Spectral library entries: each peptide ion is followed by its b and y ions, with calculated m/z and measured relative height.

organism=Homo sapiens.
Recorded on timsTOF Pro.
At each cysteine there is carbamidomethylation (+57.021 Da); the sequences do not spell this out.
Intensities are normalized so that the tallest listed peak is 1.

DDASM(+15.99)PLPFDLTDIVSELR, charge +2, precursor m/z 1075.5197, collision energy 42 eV
504.278(1.000) [y4]  536.166(0.706) [b5]  603.346(0.706) [y5]  633.218(0.255) [b6]  716.430(0.765) [y6]  746.303(0.294) [b7]  990.424(0.255) [b9]  1160.616(0.706) [y10]
1404.737(0.363) [y12]

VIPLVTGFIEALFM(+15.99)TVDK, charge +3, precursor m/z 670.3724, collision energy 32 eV
310.213(0.442) [b3]  378.683(0.725) [y6(2+)]  462.256(0.565) [y4]  609.291(1.000) [y5]  756.360(0.696) [y6]  827.503(0.442) [b8]  940.481(0.768) [y8]  1069.523(0.696) [y9]

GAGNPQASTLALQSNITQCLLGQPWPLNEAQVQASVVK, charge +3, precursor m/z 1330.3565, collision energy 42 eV
525.242(0.622) [b6]  631.377(0.658) [y6]  730.446(0.640) [y7]  833.452(1.000) [y15(2+)]  897.442(0.514) [b10]  897.481(0.919) [y16(2+)]  968.480(0.820) [b11]  1390.724(0.198) [y25(2+)]

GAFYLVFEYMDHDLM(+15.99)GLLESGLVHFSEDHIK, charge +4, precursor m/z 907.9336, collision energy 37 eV
276.134(0.669) [b3]  439.198(0.488) [b4]  552.282(0.843) [b5]  651.350(0.479) [b6]  749.370(0.934) [y13(2+)]  798.419(0.554) [b7]  805.912(1.000) [y14(2+)]  875.426(0.421) [y7]
927.461(0.240) [b8]  964.483(0.909) [y17(2+)]  1012.485(0.496) [y8]

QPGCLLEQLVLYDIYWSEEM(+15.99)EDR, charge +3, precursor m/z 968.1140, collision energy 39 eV
456.174(0.636) [y7(2+)]  549.214(0.792) [y8(2+)]  566.224(0.382) [y4]  695.266(0.780) [y5]  798.381(0.254) [b7]  824.309(0.127) [y6]  911.341(0.330) [y7]  926.440(0.330) [b8]
988.951(0.104) [y15(2+)]  1039.524(0.324) [b9]  1097.420(0.751) [y8]  1117.502(1.000) [y17(2+)]  1138.593(0.133) [b10]  1260.484(0.272) [y9]  1488.595(0.197) [y11]

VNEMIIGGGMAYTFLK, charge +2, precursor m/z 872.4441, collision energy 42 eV
214.119(0.678) [b2]  260.197(0.535) [y2]  343.161(1.000) [b3]  474.202(0.776) [b4]  508.313(0.598) [y4]  587.286(0.626) [b5]  700.370(0.057) [b6]  757.391(0.207) [b7]
873.454(0.460) [y7]  930.475(0.569) [y8]  987.497(0.414) [y9]  1044.518(0.460) [y10]  1157.602(0.839) [y11]  1270.686(0.425) [y12]

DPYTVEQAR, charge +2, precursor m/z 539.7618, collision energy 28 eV
374.215(0.763) [y3]  376.150(0.930) [b3]  503.257(1.000) [y4]  576.266(0.474) [b5]  602.326(0.684) [y5]  703.373(0.395) [y6]  866.437(0.816) [y7]  904.405(0.246) [b8]

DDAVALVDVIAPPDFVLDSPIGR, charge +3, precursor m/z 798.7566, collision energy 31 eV
302.098(0.603) [b3]  401.167(0.924) [b4]  472.204(0.809) [b5]  529.309(0.878) [y5]  585.288(0.695) [b6]  644.336(1.000) [y6]  656.848(0.939) [y12(2+)]  798.443(0.534) [y15(2+)]
799.383(0.603) [b8]  1082.573(0.366) [b11]

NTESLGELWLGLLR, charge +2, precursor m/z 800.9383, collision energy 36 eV
288.203(1.000) [y2]  432.173(0.442) [b4]  458.309(0.779) [y4]  571.393(0.433) [y5]  757.472(0.615) [y6]  870.556(0.490) [y7]  1056.620(0.385) [y9]  1169.704(0.894) [y10]
1385.779(0.250) [y12]

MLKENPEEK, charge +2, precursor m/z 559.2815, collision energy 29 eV
276.155(0.580) [y2]  405.198(0.102) [y3]  502.269(1.000) [b4]  616.294(0.778) [y5]  745.336(0.597) [y6]

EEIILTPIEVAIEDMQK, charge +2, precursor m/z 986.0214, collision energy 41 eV
372.177(0.634) [b3]  485.261(0.740) [b4]  598.345(0.935) [b5]  699.392(1.000) [b6]  834.403(0.675) [y7]  933.471(0.561) [y8]  1062.514(0.691) [y9]  1272.650(0.521) [y11]

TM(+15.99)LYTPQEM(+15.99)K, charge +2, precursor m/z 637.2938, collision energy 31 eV
249.090(0.397) [b2]  362.174(0.362) [b3]  423.191(0.325) [y3]  525.238(0.252) [b4]  551.249(0.522) [y4]  626.285(0.299) [b5]  648.302(1.000) [y5]  723.338(0.113) [b6]
749.350(0.499) [y6]  912.413(0.125) [y7]  980.439(0.206) [b8]  1025.497(0.087) [y8]  1127.475(0.130) [b9]

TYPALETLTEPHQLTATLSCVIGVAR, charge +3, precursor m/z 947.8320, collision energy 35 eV
402.246(0.337) [y4]  515.330(0.399) [y5]  774.429(0.517) [y7]  797.909(0.859) [b14(2+)]  861.970(0.545) [y16(2+)]  926.491(1.000) [y17(2+)]  934.475(0.562) [b17(2+)]  977.015(0.511) [y18(2+)]
990.514(0.500) [b9]  1075.593(0.298) [y10]  1148.602(0.309) [y21(2+)]  1289.189(0.466) [y24(2+)]

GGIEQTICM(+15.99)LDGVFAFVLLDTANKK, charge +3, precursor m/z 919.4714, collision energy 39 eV
357.177(1.000) [b4]  485.235(0.840) [b5]  574.837(0.688) [y10(2+)]  586.283(0.968) [b6]  676.362(0.792) [y6]  699.367(0.576) [b7]  789.446(0.312) [y7]  902.531(0.464) [y8]
1001.599(0.168) [y9]  1029.524(0.616) [y18(2+)]  1086.066(0.184) [y19(2+)]  1219.704(0.416) [y11]